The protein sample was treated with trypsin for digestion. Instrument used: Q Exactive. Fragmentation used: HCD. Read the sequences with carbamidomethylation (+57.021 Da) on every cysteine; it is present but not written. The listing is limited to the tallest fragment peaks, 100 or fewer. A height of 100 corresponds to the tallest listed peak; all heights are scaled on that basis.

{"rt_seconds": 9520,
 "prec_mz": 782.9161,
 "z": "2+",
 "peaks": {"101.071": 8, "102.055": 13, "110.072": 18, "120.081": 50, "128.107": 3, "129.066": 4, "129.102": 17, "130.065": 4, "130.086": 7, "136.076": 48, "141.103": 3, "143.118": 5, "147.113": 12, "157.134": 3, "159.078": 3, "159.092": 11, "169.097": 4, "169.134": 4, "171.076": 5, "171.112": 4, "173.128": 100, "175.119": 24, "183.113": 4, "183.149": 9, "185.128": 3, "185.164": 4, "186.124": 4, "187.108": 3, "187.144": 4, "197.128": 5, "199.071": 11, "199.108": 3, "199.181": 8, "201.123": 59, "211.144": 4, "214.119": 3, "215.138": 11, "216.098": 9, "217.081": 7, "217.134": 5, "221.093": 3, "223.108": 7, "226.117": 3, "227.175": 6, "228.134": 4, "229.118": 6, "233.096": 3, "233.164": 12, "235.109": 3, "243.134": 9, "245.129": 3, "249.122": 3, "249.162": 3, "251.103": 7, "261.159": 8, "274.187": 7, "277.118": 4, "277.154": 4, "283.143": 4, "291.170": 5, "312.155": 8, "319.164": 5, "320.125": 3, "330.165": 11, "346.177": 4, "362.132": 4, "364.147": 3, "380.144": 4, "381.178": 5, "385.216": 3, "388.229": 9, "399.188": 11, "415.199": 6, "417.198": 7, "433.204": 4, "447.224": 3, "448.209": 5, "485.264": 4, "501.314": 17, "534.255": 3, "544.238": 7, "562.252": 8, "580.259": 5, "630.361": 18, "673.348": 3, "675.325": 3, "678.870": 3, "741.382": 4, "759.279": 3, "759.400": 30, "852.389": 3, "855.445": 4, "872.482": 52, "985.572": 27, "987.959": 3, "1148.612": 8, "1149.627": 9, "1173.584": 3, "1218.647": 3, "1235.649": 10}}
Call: SLESYILEELNVR
Certainty: firm
PTMs: none
Chemical formula: C69H113N17O24
Calculated mass: 1563.8144 Da
Mass error: +2.0 ppm
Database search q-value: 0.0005
From protein: Isoleucine--tRNA ligase, cytoplasmic (DASC09_033390, A0AAV5QNI8)
Protein positions: 868-880
Neutral mass: 1563.818 Da
Stretches of unproven order: S1-L2
Explained peaks: 102.055 is imm E, 136.076 is imm Y, 173.128 is a2, 175.119 is y1, 183.113 is b2-18, 186.124 is NV-28 internal, 199.071 is ES-18 internal, 199.181 is IL-28 internal, 201.123 is b2, 214.119 is NV internal, 215.138 is LE-28 internal, 217.081 is ES internal, 223.108 is SY-28 internal, 227.175 is IL internal, 228.134 is LN internal, 243.134 is LE internal, 249.162 is YI-28 internal, 251.103 is SY internal, 274.187 is y2, 277.154 is YI internal, 312.155 is b3-18, 330.165 is b3, 362.132 is ESY-18 internal, 380.144 is ESY internal, 388.229 is y3, 399.188 is b4-18, 417.198 is b4, 501.314 is y4, 562.252 is b5-18, 580.259 is b5, 630.361 is y5, 741.382 is y6-18, 759.400 is y6, 872.482 is y7, 985.572 is y8, 1218.647 is y10-17, 1235.649 is y10